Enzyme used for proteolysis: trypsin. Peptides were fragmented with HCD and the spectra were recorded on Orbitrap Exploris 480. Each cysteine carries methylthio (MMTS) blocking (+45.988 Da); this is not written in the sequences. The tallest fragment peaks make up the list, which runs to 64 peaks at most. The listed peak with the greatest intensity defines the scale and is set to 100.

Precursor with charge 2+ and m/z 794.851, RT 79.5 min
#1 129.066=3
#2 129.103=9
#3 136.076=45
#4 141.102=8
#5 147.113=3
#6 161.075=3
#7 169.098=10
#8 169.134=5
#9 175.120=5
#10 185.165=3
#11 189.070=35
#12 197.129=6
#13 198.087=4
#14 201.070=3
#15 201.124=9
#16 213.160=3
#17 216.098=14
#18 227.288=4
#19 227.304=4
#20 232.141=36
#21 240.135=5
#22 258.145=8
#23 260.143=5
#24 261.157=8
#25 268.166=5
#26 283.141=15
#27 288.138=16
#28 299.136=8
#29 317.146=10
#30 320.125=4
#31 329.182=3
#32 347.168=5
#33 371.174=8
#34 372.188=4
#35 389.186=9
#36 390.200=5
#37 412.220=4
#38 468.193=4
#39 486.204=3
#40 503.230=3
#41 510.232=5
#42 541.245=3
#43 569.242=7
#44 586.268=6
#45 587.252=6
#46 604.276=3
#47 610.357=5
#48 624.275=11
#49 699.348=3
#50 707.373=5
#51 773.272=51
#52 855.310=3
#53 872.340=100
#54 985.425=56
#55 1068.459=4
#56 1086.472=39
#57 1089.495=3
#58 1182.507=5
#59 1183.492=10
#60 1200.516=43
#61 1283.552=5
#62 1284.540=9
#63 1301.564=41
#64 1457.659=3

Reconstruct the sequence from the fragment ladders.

Neutral mass 1587.687 Da (precursor m/z 794.851, 2+).

Series: y; read from: C-terminus; start: water plus a proton (19.018):
y1 175.120: +156.102 = R
y2 232.141: +57.021 = G
y3 347.168: +115.027 = D
y4 510.232: +163.064 = Y
y5 624.275: +114.043 = N
y6 773.272: +148.997 = C(+45.99)
y7 872.340: +99.068 = V
y8 985.425: +113.085 = L/I
y9 1086.472: +101.047 = T
y10 1200.516: +114.044 = N
y11 1301.564: +101.048 = T
y ion 1457.659: +156.095 = a gap that could be R, or G + V
Subtract the last y ion from the whole peptide (MH+): 131.04 = M

b fragments, read from the N-terminus, starting with one proton (1.007):
b2 189.070: +188.063 = a gap that could be G + M, or S + T
b3 288.138: +99.068 = V
b4 389.186: +101.048 = T
b5 503.230: +114.044 = N
b6 604.276: +101.046 = T

b 189.070 plus y 1457.659 differs from the neutral mass plus two protons by 57.03 = G

Answer: the peptide is MGVTNTIVCNYDGR, with calculated mass 1587.684 Da. Telling L from I takes more than these masses.

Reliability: very strong
Fragment assignments: {"Imm-Y": 136.076, "a2": 161.075, "y1": 175.120, "internal-IV-CO": 185.165, "b2": 189.070, "internal-TN-H2O": 198.087, "internal-VT": 201.124, "internal-IV": 213.160, "internal-TN": 216.098, "y2": 232.141, "internal-GVT-H2O": 240.135, "internal-GVT": 258.145, "a3": 260.143, "b3": 288.138, "internal-TNT-H2O": 299.136, "internal-TNT": 317.146, "internal-NTI": 329.182, "y3": 347.168, "b4-H2O": 371.174, "internal-GVTN": 372.188, "b4": 389.186, "b5-NH3": 486.204, "b5": 503.230, "y4": 510.232, "b6-H2O": 586.268, "b6-NH3": 587.252, "b6": 604.276, "y5": 624.275, "b7-H2O": 699.348, "y6": 773.272, "y7-NH3": 855.310, "y7": 872.340, "y8": 985.425, "y9-H2O": 1068.459, "y9": 1086.472, "y10-H2O": 1182.507, "y10-NH3": 1183.492, "y10": 1200.516, "y11-H2O": 1283.552, "y11-NH3": 1284.540, "y11": 1301.564, "y13": 1457.659}